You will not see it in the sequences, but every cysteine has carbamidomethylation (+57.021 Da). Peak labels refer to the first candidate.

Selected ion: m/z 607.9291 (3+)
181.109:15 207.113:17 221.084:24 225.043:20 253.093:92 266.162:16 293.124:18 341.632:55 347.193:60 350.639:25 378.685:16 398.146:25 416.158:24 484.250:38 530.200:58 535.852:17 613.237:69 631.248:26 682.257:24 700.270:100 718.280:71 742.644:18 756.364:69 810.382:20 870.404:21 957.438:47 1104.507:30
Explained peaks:
700.270 b6-H2O
253.093 b2
718.280 b6
756.364 y7
613.237 b5-H2O
347.193 y3
530.200 b4
957.438 y9
484.250 y4
1104.507 y10
631.248 b5
350.639 b6-H2O++
398.146 b3-H2O
416.158 b3
870.404 y8
378.685 y7++
266.162 int. HK
Suggested sequence: HDYNTSFSNSNAHKAE (confident)
Mods: none; Bond coverage: 10 of 15; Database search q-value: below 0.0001; From protein: Semaphorin-6D (Sema6d, Q76KF0); Position in protein: 835-850

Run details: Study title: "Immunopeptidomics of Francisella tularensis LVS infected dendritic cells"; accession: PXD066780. Digestion protocol: none (no protease). Mass spectrometer: Q Exactive.